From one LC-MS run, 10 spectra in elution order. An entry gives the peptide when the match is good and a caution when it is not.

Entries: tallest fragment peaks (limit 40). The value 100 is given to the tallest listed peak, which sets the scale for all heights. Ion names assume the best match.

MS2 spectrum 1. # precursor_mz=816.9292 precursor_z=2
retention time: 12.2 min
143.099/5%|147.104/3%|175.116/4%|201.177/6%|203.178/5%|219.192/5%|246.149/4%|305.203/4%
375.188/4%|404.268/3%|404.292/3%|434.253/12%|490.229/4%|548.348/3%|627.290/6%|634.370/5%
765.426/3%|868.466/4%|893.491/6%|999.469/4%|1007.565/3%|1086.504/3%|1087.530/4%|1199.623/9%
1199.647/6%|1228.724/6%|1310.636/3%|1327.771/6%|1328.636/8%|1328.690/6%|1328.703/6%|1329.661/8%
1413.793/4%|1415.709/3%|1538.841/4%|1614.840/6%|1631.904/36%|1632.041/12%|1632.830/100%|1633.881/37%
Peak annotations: y1 +R at 175.116, y4 +DEA at 490.229, y5 +H at 627.290, y8 +MQI at 999.469, y9 +S at 1086.504, b1 +(+304.21)-E at 434.253, b3 +LS at 634.370, b4 +M at 765.426, p at 1632.830
Plausible peptides:
1. (+304.21)-ELSMQIHDEAR (confidence 90%)

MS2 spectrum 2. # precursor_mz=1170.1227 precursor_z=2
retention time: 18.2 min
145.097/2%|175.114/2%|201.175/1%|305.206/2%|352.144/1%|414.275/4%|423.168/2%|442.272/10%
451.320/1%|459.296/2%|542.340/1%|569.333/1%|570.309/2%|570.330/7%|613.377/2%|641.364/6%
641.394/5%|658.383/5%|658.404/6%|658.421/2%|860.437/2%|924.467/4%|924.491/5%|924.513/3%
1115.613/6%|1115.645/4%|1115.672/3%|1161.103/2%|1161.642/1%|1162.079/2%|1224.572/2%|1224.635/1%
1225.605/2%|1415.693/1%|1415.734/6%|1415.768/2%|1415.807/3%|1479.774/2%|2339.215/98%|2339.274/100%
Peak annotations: y5 at 658.383, y7 +SD at 860.437, y10 +AAL at 1115.613, y13 +AND at 1415.693, b1 +(+304.21)-H at 442.272, b2 +Q at 570.330, b3 +A at 641.364, b6 +PAD at 924.491, b9 +AND at 1224.572, b12 +AAL at 1479.774, a1 at 414.275, a2 at 542.340, a3 at 613.377, p-H2O^2 at 1161.103
Plausible peptides:
1. (+304.21)-HQAPADANDAALSDLQLER (confidence 45%)
2. (+304.21)-HQAPADANDAAISDLQLER (confidence 45%)

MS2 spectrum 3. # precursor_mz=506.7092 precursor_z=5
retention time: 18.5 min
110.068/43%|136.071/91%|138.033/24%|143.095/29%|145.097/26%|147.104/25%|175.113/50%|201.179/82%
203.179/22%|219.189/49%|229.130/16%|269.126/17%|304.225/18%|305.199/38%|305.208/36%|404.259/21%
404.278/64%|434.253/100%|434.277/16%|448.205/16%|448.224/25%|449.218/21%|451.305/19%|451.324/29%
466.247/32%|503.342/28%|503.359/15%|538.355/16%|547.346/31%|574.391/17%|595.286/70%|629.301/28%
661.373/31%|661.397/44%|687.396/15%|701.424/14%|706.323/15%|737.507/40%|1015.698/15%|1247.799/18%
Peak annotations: y1 +K(+304.21) at 451.324, y2 +S at 538.355, y3 +Y at 701.424, b1 +(+304.21)-K(+304.21) at 737.507, b6 at 1247.799
Plausible peptides:
1. (+304.21)-K(+304.21)PLSVNPGNTVLYSK(+304.21) (confidence 90%)

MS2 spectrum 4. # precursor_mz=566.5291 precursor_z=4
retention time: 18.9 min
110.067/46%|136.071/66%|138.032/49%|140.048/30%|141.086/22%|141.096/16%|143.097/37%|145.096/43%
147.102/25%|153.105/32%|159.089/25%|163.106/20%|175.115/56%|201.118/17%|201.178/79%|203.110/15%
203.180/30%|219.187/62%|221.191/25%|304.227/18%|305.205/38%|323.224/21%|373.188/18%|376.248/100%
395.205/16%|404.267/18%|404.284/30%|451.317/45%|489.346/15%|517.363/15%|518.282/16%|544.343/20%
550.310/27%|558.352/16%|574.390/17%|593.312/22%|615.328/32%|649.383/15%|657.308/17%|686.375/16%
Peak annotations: y5 at 657.308, b3 +(+304.21)-STG at 550.310, b4 +V at 649.383
Plausible peptides:
1. (+304.21)-STGVDGSGDVEANLATM(+15.99)YR (confidence 60%)
2. something unlisted (confidence 40%)

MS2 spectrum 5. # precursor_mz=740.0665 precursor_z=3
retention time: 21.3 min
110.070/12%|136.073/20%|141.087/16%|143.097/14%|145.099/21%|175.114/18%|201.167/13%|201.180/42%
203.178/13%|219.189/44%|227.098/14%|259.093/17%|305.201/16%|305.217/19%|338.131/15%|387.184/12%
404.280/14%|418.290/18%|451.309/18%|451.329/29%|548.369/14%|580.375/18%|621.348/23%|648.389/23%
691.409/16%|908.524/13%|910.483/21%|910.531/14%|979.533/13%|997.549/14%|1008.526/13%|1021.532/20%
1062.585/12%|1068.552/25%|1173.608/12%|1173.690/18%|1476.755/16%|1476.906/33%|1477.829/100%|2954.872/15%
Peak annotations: y1 +K(+304.21) at 451.309, y5 at 910.483, b1 +(+304.21)-I at 418.290, b3 +TE at 648.389
Plausible peptides:
1. (+304.21)-ITEFNSALQSDQEK(+304.21) (confidence 90%)

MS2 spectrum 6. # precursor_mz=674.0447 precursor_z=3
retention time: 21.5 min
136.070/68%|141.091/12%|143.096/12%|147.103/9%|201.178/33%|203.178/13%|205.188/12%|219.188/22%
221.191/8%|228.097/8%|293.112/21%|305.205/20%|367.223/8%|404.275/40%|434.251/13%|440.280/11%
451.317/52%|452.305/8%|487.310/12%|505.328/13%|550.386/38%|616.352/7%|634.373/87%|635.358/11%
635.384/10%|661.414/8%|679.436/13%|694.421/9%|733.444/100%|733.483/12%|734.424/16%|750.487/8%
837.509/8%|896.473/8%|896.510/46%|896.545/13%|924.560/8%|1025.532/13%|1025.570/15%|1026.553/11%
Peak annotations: y1 +K(+304.21) at 451.317, y2 +V at 550.386, y3 +E at 679.436, y5 +SA at 837.509, b1 +(+304.21)-V at 404.275, b2 +T at 505.328, b3 +E at 634.373, b4 +V at 733.444, b5 +Y at 896.510, b6 +E at 1025.532, y3-H2O at 661.414, y4-NH3^2 at 367.223, b2-H2O at 487.310, b3-H2O at 616.352, YE internal at 293.112
Plausible peptides:
1. (+304.21)-VTEVYEASSAEVK(+304.21) (confidence 99%)

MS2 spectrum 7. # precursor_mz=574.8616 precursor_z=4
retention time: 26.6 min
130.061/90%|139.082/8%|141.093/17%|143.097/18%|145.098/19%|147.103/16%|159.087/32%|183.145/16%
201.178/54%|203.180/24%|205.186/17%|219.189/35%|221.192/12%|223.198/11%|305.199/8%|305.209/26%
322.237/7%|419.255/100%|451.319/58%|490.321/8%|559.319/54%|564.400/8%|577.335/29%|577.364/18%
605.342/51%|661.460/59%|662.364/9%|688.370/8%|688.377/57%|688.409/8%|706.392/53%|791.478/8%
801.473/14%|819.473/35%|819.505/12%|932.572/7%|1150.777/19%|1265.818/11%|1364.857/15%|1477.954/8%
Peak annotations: y1 +K(+304.21) at 451.319, y2 +I at 564.400, y3 +P at 661.460, y5 +GK(+304.21) at 1150.777, y6 +D at 1265.818, y7 +V at 1364.857, y8 +L at 1477.954, b1 +(+304.21)-N at 419.255, b2 +W at 605.342, b3 +T at 706.392, b4 +L at 819.473, b3-H2O at 688.370, a2 at 577.335, a4 at 791.478
Plausible peptides:
1. (+304.21)-NWTLLVDGK(+304.21)PIK(+304.21) (confidence 50%)
2. (+304.21)-NWTLIVDGK(+304.21)PIK(+304.21) (confidence 50%)

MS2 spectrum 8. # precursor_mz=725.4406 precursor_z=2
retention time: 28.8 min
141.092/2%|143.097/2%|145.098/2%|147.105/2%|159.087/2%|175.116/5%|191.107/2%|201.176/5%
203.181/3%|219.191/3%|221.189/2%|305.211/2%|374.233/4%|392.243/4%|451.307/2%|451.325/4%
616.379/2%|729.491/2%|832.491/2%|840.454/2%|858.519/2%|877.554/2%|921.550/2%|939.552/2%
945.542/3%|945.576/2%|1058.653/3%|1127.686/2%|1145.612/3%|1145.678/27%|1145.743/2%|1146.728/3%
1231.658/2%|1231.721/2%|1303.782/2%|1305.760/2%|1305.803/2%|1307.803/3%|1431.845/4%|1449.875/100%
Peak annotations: y1 +R at 175.116, y6 at 616.379, y8 +EL at 858.519, y9 +S at 945.542, b1 +(+304.21)-S at 392.243, whole tag at 305.211
Plausible peptides:
1. (+304.21)-SLSELSIGLAR (confidence 90%)

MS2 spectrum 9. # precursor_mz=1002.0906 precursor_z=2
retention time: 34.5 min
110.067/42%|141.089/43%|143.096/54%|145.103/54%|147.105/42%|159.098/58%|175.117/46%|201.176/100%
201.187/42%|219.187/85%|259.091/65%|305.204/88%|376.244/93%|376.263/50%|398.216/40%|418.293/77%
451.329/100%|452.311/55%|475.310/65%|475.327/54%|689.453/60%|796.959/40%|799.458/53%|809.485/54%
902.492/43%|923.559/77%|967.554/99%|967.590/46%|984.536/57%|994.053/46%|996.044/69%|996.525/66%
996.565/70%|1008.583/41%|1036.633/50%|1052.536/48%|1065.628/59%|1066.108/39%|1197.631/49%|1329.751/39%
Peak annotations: y7 at 923.559, y8 +L at 1036.633, b1 +(+304.21)-A at 376.244, b2 +V at 475.310, b4 +TL at 689.453, b6 +YD at 967.554
Plausible peptides:
1. (+304.21)-AVTLYDLGSASGLK(+304.21) (confidence 90%)

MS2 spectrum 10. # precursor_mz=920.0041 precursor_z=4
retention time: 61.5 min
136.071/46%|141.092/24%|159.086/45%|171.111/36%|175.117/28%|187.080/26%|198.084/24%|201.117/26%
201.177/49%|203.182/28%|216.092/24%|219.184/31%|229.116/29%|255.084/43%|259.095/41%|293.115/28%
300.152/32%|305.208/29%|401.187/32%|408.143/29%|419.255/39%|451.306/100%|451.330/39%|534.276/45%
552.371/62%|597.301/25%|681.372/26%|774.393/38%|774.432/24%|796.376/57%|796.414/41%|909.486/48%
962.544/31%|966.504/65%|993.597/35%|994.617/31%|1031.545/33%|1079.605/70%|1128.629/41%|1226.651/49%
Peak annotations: y2 +TK(+304.21) at 552.371, y7 at 993.597, b1 +(+304.21)-N at 419.255, b2 +D at 534.276, b4 +FD at 796.376
Plausible peptides:
1. (+304.21)-NDFDLGLNTLDYEVWLGDVSIGAAELTK(+304.21) (confidence 60%)
2. something unlisted (confidence 40%)

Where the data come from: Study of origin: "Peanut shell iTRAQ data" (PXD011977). Biological source: Arachis hypogaea. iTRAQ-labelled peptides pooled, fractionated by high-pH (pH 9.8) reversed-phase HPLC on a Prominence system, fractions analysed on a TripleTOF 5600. Conditions of this sample: run type: fraction series; material: shell; extract: high-pH reversed-phase peptide fraction; itraq channels: mixed treatment conditions. Peptides were generated by digestion with trypsin. Data were collected on TripleTOF 5600.